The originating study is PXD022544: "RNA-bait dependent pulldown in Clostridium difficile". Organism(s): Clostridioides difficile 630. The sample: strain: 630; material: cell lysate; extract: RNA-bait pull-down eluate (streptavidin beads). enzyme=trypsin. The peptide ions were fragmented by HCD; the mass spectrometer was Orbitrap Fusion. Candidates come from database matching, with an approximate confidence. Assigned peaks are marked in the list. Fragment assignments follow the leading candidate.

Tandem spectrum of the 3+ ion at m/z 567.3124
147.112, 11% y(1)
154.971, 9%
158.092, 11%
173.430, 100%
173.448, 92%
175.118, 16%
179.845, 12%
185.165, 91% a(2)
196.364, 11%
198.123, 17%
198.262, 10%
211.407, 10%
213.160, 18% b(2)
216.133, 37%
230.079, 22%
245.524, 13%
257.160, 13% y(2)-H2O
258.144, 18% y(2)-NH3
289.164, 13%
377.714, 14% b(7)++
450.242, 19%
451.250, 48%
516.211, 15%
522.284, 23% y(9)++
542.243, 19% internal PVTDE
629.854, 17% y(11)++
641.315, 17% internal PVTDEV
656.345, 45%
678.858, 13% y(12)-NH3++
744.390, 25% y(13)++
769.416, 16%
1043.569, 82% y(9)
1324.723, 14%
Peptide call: VINDSKPVTDEVKQK
Posterior probability: 0.90
Precursor mass error: +0.1 ppm
Share of listed intensity explained: 41%
Bonds covered: 5 of 14
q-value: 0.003
Protein: Transcriptional regulator, LacI family (ccpA, Q18AR8)
Location: 24-38
Species: Clostridioides difficile
Order taken from the database: V1-I2, N3-D4, S5-K6, V8-Q14